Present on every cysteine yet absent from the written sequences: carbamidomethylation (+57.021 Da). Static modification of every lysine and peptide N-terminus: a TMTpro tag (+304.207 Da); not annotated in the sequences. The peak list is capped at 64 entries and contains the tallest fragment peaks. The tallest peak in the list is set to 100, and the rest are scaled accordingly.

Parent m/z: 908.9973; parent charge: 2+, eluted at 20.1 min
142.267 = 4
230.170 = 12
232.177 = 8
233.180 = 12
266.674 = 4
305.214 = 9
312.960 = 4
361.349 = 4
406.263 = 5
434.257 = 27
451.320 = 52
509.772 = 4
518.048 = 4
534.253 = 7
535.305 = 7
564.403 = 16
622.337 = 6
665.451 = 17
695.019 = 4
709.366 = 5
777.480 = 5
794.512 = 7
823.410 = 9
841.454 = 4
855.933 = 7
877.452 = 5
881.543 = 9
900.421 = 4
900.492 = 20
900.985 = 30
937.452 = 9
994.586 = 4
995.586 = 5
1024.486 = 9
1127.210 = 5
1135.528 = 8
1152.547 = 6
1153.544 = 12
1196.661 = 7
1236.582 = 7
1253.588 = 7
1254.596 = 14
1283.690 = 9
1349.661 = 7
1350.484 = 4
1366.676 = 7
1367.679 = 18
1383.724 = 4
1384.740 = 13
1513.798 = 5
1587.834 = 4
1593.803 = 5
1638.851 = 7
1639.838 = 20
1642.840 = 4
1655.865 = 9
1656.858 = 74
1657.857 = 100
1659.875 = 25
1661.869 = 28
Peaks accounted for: y1 451.320, y2 564.403, y3 665.451, y6 994.586, b1 434.257, b2 535.305, b3 622.337, b4 709.366, b5 823.410, b6 937.452, b7 1024.486, b8 1152.547, b9 1253.588, b10 1366.676, b8-NH3 1135.528, b10-NH3 1349.661, a1 406.263, precursor-NH3++ 900.492, cleaved tag 305.214, y6 isotope 995.586
First choice: ETSSNNSQTLK (prob. 0.99)
Modifications: only the fixed ones | Formula: C63[13C]14H131N17[15N]4O28 | Error: -1.3 ppm | Bond coverage: 10 of 10 | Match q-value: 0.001 | Source protein: Intraflagellar transport protein 122 homolog (Ift122, Q6NWV3) | Residues: 1067-1077 | Protein's organism: Mus musculus

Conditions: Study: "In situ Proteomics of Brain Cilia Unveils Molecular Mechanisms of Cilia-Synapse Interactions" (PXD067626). The sample originates from Mus musculus. Sample conditions: extract: streptavidin-enriched biotinylated proteins; fraction: fraction 4. Enzyme used for proteolysis: trypsin. The technique used to fragment the peptides was HCD.